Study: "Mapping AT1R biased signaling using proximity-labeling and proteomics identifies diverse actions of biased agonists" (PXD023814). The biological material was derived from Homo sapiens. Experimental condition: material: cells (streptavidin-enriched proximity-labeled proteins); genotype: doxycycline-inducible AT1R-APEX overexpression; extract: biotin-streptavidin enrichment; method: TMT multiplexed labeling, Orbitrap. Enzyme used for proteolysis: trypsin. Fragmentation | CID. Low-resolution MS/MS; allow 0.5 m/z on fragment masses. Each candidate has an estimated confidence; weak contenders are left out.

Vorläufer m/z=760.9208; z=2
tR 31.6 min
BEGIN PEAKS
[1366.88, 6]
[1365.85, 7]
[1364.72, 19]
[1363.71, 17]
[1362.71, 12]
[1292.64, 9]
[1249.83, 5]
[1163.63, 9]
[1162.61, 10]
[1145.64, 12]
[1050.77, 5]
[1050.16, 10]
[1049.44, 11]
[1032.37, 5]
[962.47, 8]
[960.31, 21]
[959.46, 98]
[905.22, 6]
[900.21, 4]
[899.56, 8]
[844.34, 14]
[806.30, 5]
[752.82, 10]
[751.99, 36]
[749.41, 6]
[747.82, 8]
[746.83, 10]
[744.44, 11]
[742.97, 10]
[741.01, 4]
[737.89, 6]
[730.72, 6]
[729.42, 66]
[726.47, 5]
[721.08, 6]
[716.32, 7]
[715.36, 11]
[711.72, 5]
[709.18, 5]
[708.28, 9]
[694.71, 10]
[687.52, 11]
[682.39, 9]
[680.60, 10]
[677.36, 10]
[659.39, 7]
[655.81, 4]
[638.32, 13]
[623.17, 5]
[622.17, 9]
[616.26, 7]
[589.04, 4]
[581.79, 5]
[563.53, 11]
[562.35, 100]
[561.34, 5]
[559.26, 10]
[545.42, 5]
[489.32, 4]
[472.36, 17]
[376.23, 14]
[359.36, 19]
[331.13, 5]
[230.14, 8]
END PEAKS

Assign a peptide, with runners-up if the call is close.
[+229.1629]-EISGVEDWK[+229.1629]
Probability: 99%

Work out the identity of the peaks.
- y2, 562.35
- b7, 959.46
- precursor-H2O^2, 751.99
- b7 13C, 960.31
- b1 or y1-NH3, 359.36
- b2, 472.36
- y1, 376.23
- b6, 844.34
- b8, 1145.64
- b5, 715.36
- y2 13C, 563.53
- y7, 1049.44
- y3, 677.36
- b3, 559.26
- y8, 1162.61
- y8 13C, 1163.63
- y6, 962.47
- b4, 616.26
- y3-H2O, 659.39
- b5 13C, 716.32
- y4, 806.30
- y8^2, 581.79
- a1, 331.13
- y2-NH3, 545.42

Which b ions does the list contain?
b2, b3, b4, b5, b6, b7 and b8.

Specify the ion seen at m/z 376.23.
Identity of m/z 376.23: y1 - the last residue (K), charge 1+.

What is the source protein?
M-phase phosphoprotein 9 (MPHOSPH9, Q99550), residues 629 to 637.

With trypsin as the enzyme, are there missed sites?
Zero.